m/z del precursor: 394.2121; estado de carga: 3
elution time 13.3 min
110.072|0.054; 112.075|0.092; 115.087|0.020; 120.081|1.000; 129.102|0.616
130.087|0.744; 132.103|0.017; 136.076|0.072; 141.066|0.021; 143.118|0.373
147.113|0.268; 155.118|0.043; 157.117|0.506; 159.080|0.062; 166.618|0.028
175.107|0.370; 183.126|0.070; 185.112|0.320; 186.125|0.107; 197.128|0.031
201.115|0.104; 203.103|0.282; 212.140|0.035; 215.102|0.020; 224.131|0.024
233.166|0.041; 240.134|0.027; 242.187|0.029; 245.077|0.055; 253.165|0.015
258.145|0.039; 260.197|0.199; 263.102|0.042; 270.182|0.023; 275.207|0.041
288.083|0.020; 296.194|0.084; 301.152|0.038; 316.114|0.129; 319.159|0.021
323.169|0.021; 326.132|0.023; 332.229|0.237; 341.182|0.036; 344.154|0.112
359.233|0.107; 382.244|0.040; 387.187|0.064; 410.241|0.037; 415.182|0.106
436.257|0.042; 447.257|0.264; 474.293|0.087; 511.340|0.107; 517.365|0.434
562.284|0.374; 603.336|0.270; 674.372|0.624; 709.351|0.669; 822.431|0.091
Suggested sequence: TTVGLFDDGKK [secure]
Modified residues: none
Chemical formula: C52H85N13O18
Mass error: +0.8 ppm
Explained intensity: 54%
Backbone bonds with an ion: 8 of 10
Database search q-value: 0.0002
Measured neutral mass: 1179.614 Da
Cleavage: one end was not made by the enzyme
Ions assigned:
mz,ion
147.113,y1
275.207,y2
332.229,y3
166.618,y3^2
447.257,y4
224.131,y4^2
562.284,y5
709.351,y6
822.431,y7
203.103,b2
129.102,y1-H2O
130.087,y1-NH3
341.182,b4-H2O
175.107,a2
186.125,int GK
240.134,int TVG-H2O
258.145,int TVG
263.102,int FD
270.182,int VGL
288.083,int DDG
301.152,int DGK
120.081,imm(F)

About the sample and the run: The proteins had been digested by trypsin.